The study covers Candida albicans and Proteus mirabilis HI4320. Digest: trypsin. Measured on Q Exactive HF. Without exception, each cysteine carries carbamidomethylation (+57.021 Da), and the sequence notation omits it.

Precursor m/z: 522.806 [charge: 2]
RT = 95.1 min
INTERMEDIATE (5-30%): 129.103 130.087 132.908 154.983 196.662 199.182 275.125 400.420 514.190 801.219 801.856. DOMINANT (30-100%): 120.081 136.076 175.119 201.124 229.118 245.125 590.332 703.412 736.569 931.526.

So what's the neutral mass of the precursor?
1043.597 Da. Working: subtract the proton mass 1.00728 from the m/z, then multiply by 2.

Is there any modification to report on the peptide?
No reportable modification.

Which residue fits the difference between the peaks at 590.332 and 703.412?
The residue matching the gap of 113.080 is leucine or isoleucine (L/I), residue mass 113.084.

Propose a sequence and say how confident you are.
1) IDILNITSR	0.99

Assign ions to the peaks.
y(1) 175.119
a(2) 201.124
b(2) 229.118
y(2)-NH3 245.125
y(5) 590.332
y(6) 703.412
y(8) 931.526

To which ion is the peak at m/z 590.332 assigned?
That peak, m/z 590.332, is y(5): the last 5 residues (NITSR), charge 1+.

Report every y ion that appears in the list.
y1, y5, y6 and y8.

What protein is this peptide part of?
Membrane protein (PMI0251, B4EUI7, Proteus mirabilis), residues 115 to 123.

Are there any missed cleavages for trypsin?
None were missed.